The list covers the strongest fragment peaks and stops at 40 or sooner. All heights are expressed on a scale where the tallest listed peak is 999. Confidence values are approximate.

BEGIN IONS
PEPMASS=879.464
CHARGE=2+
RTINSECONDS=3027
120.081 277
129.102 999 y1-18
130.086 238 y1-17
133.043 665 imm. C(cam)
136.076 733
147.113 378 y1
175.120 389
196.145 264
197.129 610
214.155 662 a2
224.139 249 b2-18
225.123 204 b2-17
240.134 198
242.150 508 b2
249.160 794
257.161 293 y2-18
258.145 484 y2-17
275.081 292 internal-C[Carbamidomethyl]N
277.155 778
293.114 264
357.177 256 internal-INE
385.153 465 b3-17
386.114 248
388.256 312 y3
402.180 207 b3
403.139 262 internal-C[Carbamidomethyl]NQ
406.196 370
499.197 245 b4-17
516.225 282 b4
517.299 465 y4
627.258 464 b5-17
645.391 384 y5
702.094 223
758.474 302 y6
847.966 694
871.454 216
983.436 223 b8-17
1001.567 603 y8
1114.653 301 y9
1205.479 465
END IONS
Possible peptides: {"QLC[Carbamidomethyl]NQINELKELQK": "99%"}
PTMs: carbamidomethylation on C3
Molecular formula: C74H128N22O25S
Explained intensity: 60%

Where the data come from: The sample originates from Homo sapiens. Recorded for this sample: material: purified centrosomes; extract: centrosome fraction; method: nanoLC-MS/MS, Q Exactive. The digestion used trypsin. Spectra were acquired by HCD fragmentation.